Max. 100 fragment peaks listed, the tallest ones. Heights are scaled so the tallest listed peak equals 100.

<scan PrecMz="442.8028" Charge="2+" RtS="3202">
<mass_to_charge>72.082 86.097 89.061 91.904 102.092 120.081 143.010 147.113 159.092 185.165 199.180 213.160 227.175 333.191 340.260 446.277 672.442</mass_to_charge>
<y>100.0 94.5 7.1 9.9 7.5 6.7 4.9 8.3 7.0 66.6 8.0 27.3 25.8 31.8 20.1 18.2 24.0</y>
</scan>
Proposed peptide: VLLLLWK 98%
Mods: none
Molecular formula: C46H77N9O8
Error: +1.7 ppm
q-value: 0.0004
Measured neutral mass: 883.591 Da
Fragment annotation:
147.113  y1
333.191  y2
446.277  y3
672.442  y5
213.160  b2
185.165  a2
199.180  int LL-CO
227.175  int LL
340.260  int LLL
72.082  imm V
86.097  imm L/I
159.092  imm W

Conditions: This one is from Homo sapiens. Recorded for this sample: strain: HEK293T; material: cells; treatment: paclitaxel (mitotic arrest); time: mitosis; medium: DMEM with 10% fetal bovine serum; extract: anti-FLAG immunoprecipitation, in-gel digest. Cleavage enzyme: trypsin. Spectra were recorded on Q Exactive HF using HCD fragmentation.